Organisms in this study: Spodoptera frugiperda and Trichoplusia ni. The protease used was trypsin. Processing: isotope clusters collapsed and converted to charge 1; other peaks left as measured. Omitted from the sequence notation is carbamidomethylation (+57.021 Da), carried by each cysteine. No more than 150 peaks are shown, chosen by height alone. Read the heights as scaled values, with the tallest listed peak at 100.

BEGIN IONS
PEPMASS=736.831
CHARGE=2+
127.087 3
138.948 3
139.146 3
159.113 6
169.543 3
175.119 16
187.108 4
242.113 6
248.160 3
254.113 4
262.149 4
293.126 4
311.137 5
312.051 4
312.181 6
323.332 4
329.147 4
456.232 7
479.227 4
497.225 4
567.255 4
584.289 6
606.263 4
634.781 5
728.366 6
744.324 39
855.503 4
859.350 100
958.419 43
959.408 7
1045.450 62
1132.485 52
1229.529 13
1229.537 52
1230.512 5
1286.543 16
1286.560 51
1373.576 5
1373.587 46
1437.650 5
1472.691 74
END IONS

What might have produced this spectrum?
VSGPSSVDCQGSHR - confident, 99%

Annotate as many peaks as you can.
  859.350 y7
  1045.450 y9
  1132.485 y10
  1286.560 y12
  1373.587 y13
  958.419 y8
  744.324 y6
  175.119 y1
  1229.529 y11
  456.232 y4
  312.181 y2
  584.289 y5
  242.113 int(SGP)
  159.113 a2
  634.781 y12-18^2+
  606.263 y11-18^2+
  187.108 b2
  329.147 int(SGPS)

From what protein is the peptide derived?
Protein lin-28 homolog isoform X1 (LOC118282238, A0A9R0ETQ9, Spodoptera frugiperda), residues 132 to 145 (other genes whose proteins hold it: 2).

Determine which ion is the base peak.
mz=859.350; ion=y7; description=the last 7 residues (DCQGSHR), charge 1+